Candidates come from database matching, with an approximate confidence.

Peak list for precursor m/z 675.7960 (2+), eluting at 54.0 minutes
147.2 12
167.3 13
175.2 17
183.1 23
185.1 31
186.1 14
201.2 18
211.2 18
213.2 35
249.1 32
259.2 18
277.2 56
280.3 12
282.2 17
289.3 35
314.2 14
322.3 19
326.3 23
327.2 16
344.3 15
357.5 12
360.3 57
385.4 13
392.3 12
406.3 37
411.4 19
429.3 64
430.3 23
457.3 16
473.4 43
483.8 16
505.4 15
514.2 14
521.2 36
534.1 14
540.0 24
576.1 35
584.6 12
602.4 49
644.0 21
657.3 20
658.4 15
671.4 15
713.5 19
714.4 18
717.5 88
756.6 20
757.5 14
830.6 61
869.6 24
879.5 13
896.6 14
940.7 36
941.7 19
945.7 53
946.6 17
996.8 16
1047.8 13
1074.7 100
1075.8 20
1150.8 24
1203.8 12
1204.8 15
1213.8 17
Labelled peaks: 175.2 (y1 +R), 289.3 (y3 +GG), 360.3 (y4 +A), 473.4 (y5 +I), 602.4 (y6 +E), 717.5 (y7 +D), 830.6 (y8 +L), 945.7 (y9 +D), 1074.7 (y10 +E), 1203.8 (y11 +E), 277.2 (b2 +M[+15.9949]E), 406.3 (b3 +E), 521.2 (b4 +D), 259.2 (b2-H2O), 249.1 (a2), 946.6 (y9 13C), 1075.8 (y10 13C)
Peptide: M[+15.9949]EEDLDEIAGGR (prob. 99%)
Formula: C53H87N15O24S; Monoisotopic mass: 1349.5769 Da; Mass error: +0.4 ppm; Cleavages seen: 10 of 11; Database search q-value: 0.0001; Source protein: DNA topoisomerase 1 (topA, Q9RUL0); Protein's organism: Deinococcus radiodurans; Measured neutral mass: 1349.577 Da

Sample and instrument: The biological material was derived from Deinococcus radiodurans R1 = ATCC 13939 = DSM 20539. Experimental condition: strain: R1 (ATCC 13939); material: whole-cell lysate; genotype: wild type; treatment: 8-oxoG-modified RNA bait; medium: TGY; time: harvested at OD600 0.8; extract: RNA affinity pull-down eluate. The sample was digested using trypsin. Fragmentation method: HCD. Low-resolution MS/MS; allow 0.5 m/z on fragment masses.